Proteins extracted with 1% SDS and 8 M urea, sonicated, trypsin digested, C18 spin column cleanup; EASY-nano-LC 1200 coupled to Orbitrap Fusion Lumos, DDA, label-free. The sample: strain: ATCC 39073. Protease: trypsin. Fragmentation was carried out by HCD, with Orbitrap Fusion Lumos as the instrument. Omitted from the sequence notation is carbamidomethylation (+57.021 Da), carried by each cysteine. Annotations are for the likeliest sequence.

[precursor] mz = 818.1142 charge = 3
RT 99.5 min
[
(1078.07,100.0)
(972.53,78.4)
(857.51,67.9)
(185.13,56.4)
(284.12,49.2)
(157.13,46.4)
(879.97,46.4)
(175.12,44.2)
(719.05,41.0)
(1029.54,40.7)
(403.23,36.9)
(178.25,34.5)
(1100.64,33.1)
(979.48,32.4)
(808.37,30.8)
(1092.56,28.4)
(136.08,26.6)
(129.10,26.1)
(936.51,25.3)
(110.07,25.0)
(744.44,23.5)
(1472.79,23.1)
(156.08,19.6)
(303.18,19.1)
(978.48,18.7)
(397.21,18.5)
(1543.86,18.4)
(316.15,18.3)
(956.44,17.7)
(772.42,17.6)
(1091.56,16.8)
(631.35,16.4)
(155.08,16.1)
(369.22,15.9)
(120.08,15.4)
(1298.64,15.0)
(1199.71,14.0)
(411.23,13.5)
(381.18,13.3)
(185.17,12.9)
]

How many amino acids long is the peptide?
Its length is 23 residues.

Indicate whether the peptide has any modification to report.
No reportable modification.

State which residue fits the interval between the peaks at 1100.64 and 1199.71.
gap=99.07; residue=valine (V); residue mass=99.07

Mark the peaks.
y1 +R = 175.12 | y3 +ID = 403.23 | y5 +LD = 631.35 | y7 +LL = 857.51 | y8 +D = 972.53 | y9 +K = 1100.64 | y10 +V = 1199.71 | y13 +SGE = 1472.79 | y14 +A = 1543.86 | y14++ = 772.42 | y16++ +SQ = 879.97 | y17++ +I = 936.51 | y19++ +GE = 1029.54 | y20++ +P = 1078.07 | y20+++ = 719.05 | b2 +AL = 185.13 | a2 = 157.13 | int. PG = 155.08 | int. PGE = 284.12 | int. LPGE = 397.21

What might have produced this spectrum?
ALLPGEISQASGEVKDLLLDIDR, 99%